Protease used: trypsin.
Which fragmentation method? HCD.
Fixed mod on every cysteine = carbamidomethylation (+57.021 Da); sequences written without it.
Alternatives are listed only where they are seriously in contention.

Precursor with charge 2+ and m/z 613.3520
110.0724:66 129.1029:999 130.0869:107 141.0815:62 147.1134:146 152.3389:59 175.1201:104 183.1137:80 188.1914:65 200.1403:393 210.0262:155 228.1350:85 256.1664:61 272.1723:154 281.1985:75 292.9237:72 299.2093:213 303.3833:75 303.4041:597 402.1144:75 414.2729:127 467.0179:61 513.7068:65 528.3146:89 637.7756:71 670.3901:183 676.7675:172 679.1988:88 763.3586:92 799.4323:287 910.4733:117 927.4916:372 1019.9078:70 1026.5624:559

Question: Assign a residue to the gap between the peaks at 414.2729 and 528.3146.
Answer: A residue mass of 114.0429, that of asparagine (N), matches the observed gap of 114.0417.

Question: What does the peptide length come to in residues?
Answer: Length: 12 residues.

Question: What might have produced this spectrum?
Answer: AKVQEAANGPLK, probability 99%

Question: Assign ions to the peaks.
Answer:
129.1029: y1-H2O
130.0869: y1-NH3
147.1134: y1
183.1137: b2-NH3
200.1403: b2
228.1350: int(VQ)
281.1985: b3-H2O
299.2093: b3
414.2729: y4
528.3146: y5
670.3901: y7
799.4323: y8
910.4733: y9-NH3
927.4916: y9
1026.5624: y10

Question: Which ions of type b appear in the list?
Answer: b2 and b3.